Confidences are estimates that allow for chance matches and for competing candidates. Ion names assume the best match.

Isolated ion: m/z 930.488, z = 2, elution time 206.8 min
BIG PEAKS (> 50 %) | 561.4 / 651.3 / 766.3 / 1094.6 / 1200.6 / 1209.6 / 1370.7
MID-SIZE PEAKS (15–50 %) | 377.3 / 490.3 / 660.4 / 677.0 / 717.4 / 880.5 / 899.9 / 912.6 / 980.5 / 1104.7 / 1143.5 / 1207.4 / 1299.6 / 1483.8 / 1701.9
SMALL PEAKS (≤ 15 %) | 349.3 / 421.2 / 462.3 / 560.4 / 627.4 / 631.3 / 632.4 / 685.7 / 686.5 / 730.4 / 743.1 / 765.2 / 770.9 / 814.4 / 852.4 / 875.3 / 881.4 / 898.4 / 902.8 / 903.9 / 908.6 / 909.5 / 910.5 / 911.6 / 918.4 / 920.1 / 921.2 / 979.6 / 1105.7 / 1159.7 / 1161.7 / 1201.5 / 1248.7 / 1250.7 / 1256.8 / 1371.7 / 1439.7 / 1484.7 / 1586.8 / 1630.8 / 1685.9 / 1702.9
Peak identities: a1 349.3 | b1 377.3 | y3 421.2 | a2 462.3 | b2 490.3 | b3 561.4 | a4 632.4 | y5 651.3 | b4 660.4 | y12-H2O++ 677.0 | b5 717.4 | y6 766.3 | a6 852.4 | b6 880.5 | y7 881.4 | b7 979.6 | y8 980.5 | b8 1094.6 | y9 1143.5 | y10 1200.6 | y10 13C 1201.5 | b9 1209.6 | y11 1299.6 | y12 1370.7 | y12 13C 1371.7 | b11 1439.7 | y13 1483.8 | y13 13C 1484.7 | b12 1586.8 | b13 1685.9
Call: [+229.1629]-FIAVGYVDDTEFVR
Certainty: 99%
Not ruled out: -
PTMs: a TMT 6/10/11-plex tag on the N-terminus; Chemical formula: C84[13C]4H131N18[15N]O25; Explained intensity: 73%; Neutral mass: 1858.961 Da; Residues the ladder does not order: T10-E11

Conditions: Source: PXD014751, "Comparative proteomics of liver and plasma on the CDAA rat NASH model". The sample originates from Rattus norvegicus. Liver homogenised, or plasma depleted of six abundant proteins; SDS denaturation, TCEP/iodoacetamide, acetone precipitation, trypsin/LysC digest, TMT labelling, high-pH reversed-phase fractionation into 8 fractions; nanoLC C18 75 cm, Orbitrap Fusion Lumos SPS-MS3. Experimental condition: strain: Han Wistar (RjHan:WI); time: 12 weeks on diet; diet: CDAA and CSAA animals mixed in one TMT plex. Proteins were digested with trypsin. Fragmentation: CID; instrument: Orbitrap Fusion Lumos. Expect fragment mass errors of up to 0.5 m/z.